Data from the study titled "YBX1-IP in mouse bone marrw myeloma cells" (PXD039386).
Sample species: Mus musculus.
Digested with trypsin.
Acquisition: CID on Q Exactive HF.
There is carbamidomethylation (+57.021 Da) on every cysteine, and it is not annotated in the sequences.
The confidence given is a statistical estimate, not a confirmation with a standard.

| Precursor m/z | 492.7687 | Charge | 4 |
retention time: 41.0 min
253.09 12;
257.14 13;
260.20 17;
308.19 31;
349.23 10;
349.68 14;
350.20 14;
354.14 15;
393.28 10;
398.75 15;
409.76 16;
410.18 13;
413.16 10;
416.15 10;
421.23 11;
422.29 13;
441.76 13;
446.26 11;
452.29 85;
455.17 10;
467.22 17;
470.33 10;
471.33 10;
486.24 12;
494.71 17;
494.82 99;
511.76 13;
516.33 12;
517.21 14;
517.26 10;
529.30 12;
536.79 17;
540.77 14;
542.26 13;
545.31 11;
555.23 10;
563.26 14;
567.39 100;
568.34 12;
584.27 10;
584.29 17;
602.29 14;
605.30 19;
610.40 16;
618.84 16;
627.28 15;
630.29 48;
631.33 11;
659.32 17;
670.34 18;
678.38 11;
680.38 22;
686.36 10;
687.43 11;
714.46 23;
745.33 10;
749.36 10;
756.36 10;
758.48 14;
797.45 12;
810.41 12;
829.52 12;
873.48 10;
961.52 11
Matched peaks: 260.20 [y2] | 470.33 [y4] | 567.39 [y5] | 714.46 [y6] | 467.22 [b4] | 630.29 [b5]
Possible sequences:
1) LTHDYLNLFHFPPLIK (90%)
PTMs: none; Monoisotopic mass: 1967.0669 Da; Precursor error: -10.8 ppm; Cleavages seen: 6 of 15